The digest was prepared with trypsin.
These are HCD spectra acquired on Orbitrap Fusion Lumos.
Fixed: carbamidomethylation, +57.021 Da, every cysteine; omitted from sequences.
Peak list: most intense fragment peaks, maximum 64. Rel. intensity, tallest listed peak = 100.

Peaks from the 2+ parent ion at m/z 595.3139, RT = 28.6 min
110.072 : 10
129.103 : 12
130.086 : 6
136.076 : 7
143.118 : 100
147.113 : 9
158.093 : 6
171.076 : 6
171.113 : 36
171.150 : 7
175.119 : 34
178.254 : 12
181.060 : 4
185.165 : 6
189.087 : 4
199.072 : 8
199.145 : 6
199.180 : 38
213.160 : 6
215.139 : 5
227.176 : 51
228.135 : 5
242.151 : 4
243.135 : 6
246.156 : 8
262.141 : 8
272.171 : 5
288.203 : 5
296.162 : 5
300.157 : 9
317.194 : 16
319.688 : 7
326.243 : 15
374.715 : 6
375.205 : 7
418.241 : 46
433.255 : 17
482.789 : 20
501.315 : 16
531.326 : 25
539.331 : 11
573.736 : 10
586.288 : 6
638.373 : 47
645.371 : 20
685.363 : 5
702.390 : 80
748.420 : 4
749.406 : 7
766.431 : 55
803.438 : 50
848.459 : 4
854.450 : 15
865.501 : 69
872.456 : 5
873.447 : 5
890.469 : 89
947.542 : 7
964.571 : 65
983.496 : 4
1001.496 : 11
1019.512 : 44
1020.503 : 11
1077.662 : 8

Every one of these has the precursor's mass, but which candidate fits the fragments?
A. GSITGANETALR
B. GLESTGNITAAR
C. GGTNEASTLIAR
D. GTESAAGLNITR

B; GLESTGNITAAR. Per candidate, the matched b and y ions number 2 for A, 12 for B, 2 for C and 1 for D.

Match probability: 99%
Fragment ions:
- y1, 175.119
- y2, 246.156
- y3, 317.194
- y4, 418.241
- y5, 531.326
- y6, 645.371
- y7, 702.390
- y8, 803.438
- y9, 890.469
- y10, 1019.512
- b2, 171.113
- b3, 300.157
- y1-NH3, 158.093
- y7-NH3, 685.363
- y9-H2O, 872.456
- y10-H2O, 1001.496
- a2, 143.118
- internal ST-H2O, 171.076
- internal ST, 189.087
- internal IT, 215.139
- internal NI, 228.135
- internal LE, 243.135